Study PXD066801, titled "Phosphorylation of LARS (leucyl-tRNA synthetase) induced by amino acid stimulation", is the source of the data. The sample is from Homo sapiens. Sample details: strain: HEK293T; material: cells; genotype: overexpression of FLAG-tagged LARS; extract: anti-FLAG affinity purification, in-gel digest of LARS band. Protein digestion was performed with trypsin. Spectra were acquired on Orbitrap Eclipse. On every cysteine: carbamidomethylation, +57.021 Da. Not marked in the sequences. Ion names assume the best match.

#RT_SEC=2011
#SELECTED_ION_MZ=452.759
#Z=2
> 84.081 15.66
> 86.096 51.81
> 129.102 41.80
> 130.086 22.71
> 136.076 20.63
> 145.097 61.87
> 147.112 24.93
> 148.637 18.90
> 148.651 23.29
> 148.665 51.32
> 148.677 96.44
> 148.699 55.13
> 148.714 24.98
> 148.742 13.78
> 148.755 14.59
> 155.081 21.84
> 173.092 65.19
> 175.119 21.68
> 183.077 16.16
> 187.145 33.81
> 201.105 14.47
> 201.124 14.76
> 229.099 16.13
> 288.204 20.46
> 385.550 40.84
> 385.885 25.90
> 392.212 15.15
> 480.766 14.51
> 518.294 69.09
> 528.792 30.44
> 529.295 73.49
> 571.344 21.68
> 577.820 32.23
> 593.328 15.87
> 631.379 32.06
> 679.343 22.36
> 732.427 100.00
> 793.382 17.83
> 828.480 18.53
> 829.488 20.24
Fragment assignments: 175.119 = y1, 288.204 = y2, 518.294 = y4, 631.379 = y5, 732.427 = y6, 173.092 = b2, 155.081 = b2-H2O, 145.097 = a2, 86.096 = imm. L/I
Potential peptides:
1. TATITEIR [0.99]
Mods: none | Formula: C38H69N11O14 | Calculated mass: 903.5025 Da | Intensity explained: 34% | Bonds covered: 5 of 7 | Species: Homo sapiens | Measured neutral mass: 903.503 Da | Termini: one end was not made by the enzyme | Residues the ladder does not order: T1-A2, T5-E6